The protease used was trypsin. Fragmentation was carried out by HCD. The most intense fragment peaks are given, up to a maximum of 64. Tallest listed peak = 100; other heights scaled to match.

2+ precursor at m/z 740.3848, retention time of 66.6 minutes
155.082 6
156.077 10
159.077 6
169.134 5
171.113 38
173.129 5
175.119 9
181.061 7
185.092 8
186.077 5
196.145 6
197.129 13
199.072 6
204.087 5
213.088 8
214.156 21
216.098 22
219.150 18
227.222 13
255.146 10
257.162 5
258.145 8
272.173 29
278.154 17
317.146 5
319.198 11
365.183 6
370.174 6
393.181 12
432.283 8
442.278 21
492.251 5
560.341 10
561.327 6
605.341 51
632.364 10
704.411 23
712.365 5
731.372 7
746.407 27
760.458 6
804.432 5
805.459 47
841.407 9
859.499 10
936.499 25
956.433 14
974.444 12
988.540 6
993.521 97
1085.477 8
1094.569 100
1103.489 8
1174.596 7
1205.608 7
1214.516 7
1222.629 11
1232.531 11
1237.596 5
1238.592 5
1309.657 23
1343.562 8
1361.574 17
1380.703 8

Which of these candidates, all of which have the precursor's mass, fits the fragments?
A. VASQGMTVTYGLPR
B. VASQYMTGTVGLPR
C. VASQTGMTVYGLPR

C; VASQTGMTVYGLPR. Looking at matched b and y ions, we get 11 for A, 9 for B and 14 for C.

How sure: 99%
Ion assignments:
159.077	internal-AS
171.113	b2
175.119	y1
216.098	internal-SQ
255.146	y2-17
258.145	b3
272.173	y2
317.146	internal-SQT
442.278	y4
605.341	y5
704.411	y6
805.459	y7
936.499	y8
993.521	y9
1094.569	y10
1205.608	y11-17
1222.629	y11
1309.657	y12
1380.703	y13
Probably mixed in: ETTERLEDEEEINAELTAK (3+, m/z 740.69): y3 319.198, y4 432.283, y5 561.327, y6 632.364, y7 746.407, b8 974.444, y9 988.540, b9 1103.489, b10 1232.531, b11 1361.574